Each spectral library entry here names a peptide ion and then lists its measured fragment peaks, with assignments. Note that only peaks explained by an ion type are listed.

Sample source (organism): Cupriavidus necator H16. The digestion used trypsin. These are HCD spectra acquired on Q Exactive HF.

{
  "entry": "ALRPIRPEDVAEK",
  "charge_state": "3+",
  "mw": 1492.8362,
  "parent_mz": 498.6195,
  "peak_list": [[129.102, 502, "y1-18"], [130.086, 447, "y1-17"], [147.113, 463, "y1"], [157.134, 106, "a2"], [185.129, 23, "b2"], [258.146, 164, "y2-18"], [276.155, 80, "y2"], [286.140, 26, "internal DVA"], [341.229, 98, "b3"], [354.238, 46, "b6^2"], [446.263, 41, "y4"], [467.285, 93, "b8^2"], [492.615, 109, "p-18^3"], [524.799, 625, "b9^2"], [574.334, 216, "b10^2"], [577.313, 107, "y10^2"], [609.851, 577, "b11^2"], [674.373, 999, "b12^2"], [787.390, 65, "y7"], [1031.562, 24, "b9-17"]]
}
Confidence in the match: 99%

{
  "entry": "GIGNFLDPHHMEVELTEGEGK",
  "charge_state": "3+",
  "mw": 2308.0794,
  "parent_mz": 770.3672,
  "peak_list": [[171.113, 250, "b2"], [172.072, 119, "internal GN"], [186.124, 30, "y2-18"], [204.135, 201, "y2"], [207.124, 35, "internal PH-28"], [228.134, 80, "b3"], [234.124, 40, "internal NF-28"], [235.119, 221, "internal PH"], [262.119, 33, "internal NF"], [315.166, 42, "y3-18"], [319.140, 114, "internal GNF"], [325.151, 51, "b4-17"], [333.177, 30, "y3"], [342.177, 54, "b4"], [372.177, 89, "internal PHH"], [376.187, 33, "internal FLD"], [390.198, 207, "y4"], [461.250, 46, "a5"], [472.218, 101, "b5-17"], [489.245, 68, "b5"], [503.218, 31, "internal PHHM"], [519.241, 95, "y5"], [620.288, 151, "y6"], [632.263, 42, "internal PHHME"], [679.817, 206, "y12^2"], [699.347, 48, "b7-18"], [700.336, 36, "b7-17"], [731.328, 55, "internal PHHMEV"], [733.374, 133, "y7"], [748.346, 177, "y13^2"], [787.868, 115, "y14-18^2"], [796.872, 999, "y14^2"], [854.385, 133, "y15^2"], [862.416, 130, "y8"], [910.928, 222, "y16^2"], [961.482, 103, "y9"], [984.462, 189, "y17^2"], [1041.488, 56, "y18^2"], [1060.988, 34, "y19-18^2"], [1061.483, 99, "y19-17^2"], [1069.994, 424, "y19^2"], [1090.527, 146, "y10"], [1203.549, 29, "y11-18"], [1221.567, 233, "y11"], [1358.627, 267, "y12"], [1592.739, 73, "y14"]]
}
Confidence in the match: 99%

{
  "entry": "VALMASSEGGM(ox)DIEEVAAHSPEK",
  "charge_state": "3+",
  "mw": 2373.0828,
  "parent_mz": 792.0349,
  "peak_list": [[171.113, 887, "b2"], [175.090, 62, "internal MA-28"], [185.128, 87, "internal AL"], [203.085, 126, "internal MA"], [217.137, 321, "internal LM-28"], [242.150, 74, "internal VAA"], [245.132, 256, "internal LM"], [284.197, 999, "b3"], [316.169, 229, "internal ALM"], [373.210, 432, "y3"], [377.113, 80, "internal GGM(ox)D"], [387.206, 222, "internal ALMA"], [387.242, 66, "a4"], [415.237, 82, "b4"], [460.240, 454, "y4"], [486.274, 75, "b5"], [579.289, 54, "y5-18"], [597.299, 278, "y5"], [668.336, 292, "y6"], [739.373, 496, "y7"], [764.851, 88, "y14^2"], [784.356, 59, "y15-18^2"], [825.885, 68, "y16-64^2"], [826.383, 78, "y16-64^2 M+1"], [838.443, 240, "y8"], [848.876, 120, "y16-18^2"], [857.883, 208, "y16^2"], [869.402, 118, "y17-64^2"], [901.400, 382, "y17^2"], [912.918, 244, "y18-64^2"], [935.911, 133, "y18-18^2"], [944.915, 746, "y18^2"], [948.436, 307, "y19-64^2"], [967.485, 321, "y9"], [971.429, 205, "y19-18^2"], [980.434, 786, "y19^2"], [1013.953, 170, "y20-64^2"], [1036.951, 94, "y20-18^2"], [1045.954, 391, "y20^2"], [1078.510, 93, "y10-18"], [1096.527, 675, "y10"], [1102.495, 105, "y21^2"], [1209.611, 241, "y11"], [1324.641, 254, "y12"], [1521.714, 55, "y15-64"], [1522.729, 64, "y15-64 M+1"], [1528.695, 58, "y14"], [1585.717, 151, "y15"]]
}
Confidence in the match: 99%

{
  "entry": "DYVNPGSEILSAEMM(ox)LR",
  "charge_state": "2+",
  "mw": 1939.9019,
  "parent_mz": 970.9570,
  "peak_list": [[136.076, 135, "immonium Y"], [155.081, 54, "internal PG"], [175.119, 117, "y1"], [186.124, 45, "internal VN-28"], [212.103, 80, "internal NP"], [214.119, 181, "internal VN"], [242.114, 74, "internal PGS"], [251.103, 686, "a2"], [279.098, 999, "b2"], [288.203, 59, "y2"], [360.156, 71, "b3-18"], [371.156, 179, "internal PGSE"], [378.166, 398, "b3"], [435.239, 59, "y3"], [484.241, 180, "internal PGSEI"], [492.209, 113, "b4"], [566.280, 116, "y4"], [597.324, 101, "internal PGSEIL"], [629.256, 60, "b6-17"], [631.322, 39, "y5-64"], [693.360, 103, "y13-64^2"], [695.322, 158, "y5"], [702.363, 58, "y6-64"], [716.354, 73, "y13-18^2"], [725.358, 617, "y13^2"], [766.359, 210, "y6"], [782.381, 65, "y14^2"], [789.393, 190, "y7-64"], [853.391, 648, "y7"], [862.355, 52, "b8"], [902.478, 191, "y8-64"], [966.476, 540, "y8"], [975.440, 50, "b9"], [1015.564, 117, "y9-64"], [1079.560, 258, "y9"], [1144.607, 82, "y10-64"], [1208.603, 146, "y10"], [1231.639, 59, "y11-64"], [1288.656, 75, "y12-64"], [1295.635, 137, "y11"], [1352.657, 153, "y12"], [1385.712, 446, "y13-64"], [1431.698, 45, "y13-18"], [1449.709, 736, "y13"], [1499.754, 85, "y14-64"], [1563.752, 149, "y14"]]
}
Confidence in the match: 95%